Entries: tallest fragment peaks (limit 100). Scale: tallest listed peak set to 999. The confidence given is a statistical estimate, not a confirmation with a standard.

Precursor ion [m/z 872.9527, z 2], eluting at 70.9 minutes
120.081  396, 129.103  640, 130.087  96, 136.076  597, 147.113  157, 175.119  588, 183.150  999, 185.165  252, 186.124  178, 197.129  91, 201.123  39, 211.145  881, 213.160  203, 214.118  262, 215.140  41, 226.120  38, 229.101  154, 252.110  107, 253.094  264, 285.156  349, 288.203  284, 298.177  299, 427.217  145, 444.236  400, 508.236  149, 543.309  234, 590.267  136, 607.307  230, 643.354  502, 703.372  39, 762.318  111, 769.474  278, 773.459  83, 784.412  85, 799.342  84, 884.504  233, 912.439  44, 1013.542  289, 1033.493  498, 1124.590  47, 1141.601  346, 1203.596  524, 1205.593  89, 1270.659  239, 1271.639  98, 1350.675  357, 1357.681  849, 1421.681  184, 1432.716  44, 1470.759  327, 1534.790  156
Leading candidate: IPLSEQEDLIVWM[Oxidation]R
Confidence: high
Chemical formula: C78H125N19O24S | Calculated monoisotopic mass: 1743.8866 Da | Neutral mass: 1743.891 Da | Order not shown by the fragments: I1-P2, S4-E5, Q6-D8, W12-M13
Peaks accounted for:
175.119,y1
508.236,y3
607.307,y4
1205.593,y9
1421.681,y11
211.145,b2
912.439,b8
444.236,y3-CH4SO
543.309,y4-CH4SO
703.372,y5-NH3
769.474,y6-CH4SO
884.504,y7-CH4SO
1013.542,y8-CH4SO
1141.601,y9-CH4SO
1357.681,y11-CH4SO
1470.759,y12-CH4SO
183.150,a2
298.177,int PLS
427.217,int PLSE

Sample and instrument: The sample was prepared from Arabidopsis thaliana. Experimental condition: strain: Col-0; material: roots; treatment: naphthyl acetic acid; dose: 5 µM; time: 3 days after treatment (17 days growth); medium: 0.3x Murashige and Skoog, 1% sucrose, liquid; extract: anti-GFP co-immunoprecipitation of crosslinked microsomes. Peptides were produced with trypsin as the protease. Mass spectrometer: Q Exactive.